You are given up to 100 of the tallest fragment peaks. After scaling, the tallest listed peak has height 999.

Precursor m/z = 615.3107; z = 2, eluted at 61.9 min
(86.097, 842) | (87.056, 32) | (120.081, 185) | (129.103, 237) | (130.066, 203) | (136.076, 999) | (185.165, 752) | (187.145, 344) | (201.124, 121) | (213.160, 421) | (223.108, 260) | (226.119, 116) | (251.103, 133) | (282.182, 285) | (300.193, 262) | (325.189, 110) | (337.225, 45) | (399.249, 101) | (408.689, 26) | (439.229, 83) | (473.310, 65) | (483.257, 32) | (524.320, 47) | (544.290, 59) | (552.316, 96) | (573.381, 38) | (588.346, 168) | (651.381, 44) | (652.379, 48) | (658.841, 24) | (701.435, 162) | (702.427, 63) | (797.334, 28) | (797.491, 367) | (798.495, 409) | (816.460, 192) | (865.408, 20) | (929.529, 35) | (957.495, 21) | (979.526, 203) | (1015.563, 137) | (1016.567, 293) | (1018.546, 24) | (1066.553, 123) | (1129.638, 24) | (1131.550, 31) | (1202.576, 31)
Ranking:
* YSYDLSNVIR: very strong
Mods: none
Precursor error: -1.6 ppm
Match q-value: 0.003
From protein: ubiquitinyl hydrolase 1 (PF3D7_1408700, Q8IM09)
Position in protein: 6252-6261
Protein's organism: Plasmodium falciparum
Neutral mass: 1228.607 Da
Residues the ladder does not order: S6-R10
Identified fragments: 136.076 Imm-Y; 86.097 Imm-L/I; 223.108 a2; 979.526 y8; 816.460 y7; 588.346 y5; 701.435 y6; 251.103 b2; 1066.553 y9; 87.056 Imm-N

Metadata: Taxon: Plasmodium falciparum 3D7. The proteins had been digested by trypsin. Instrument and fragmentation method: Q Exactive HF-X, HCD.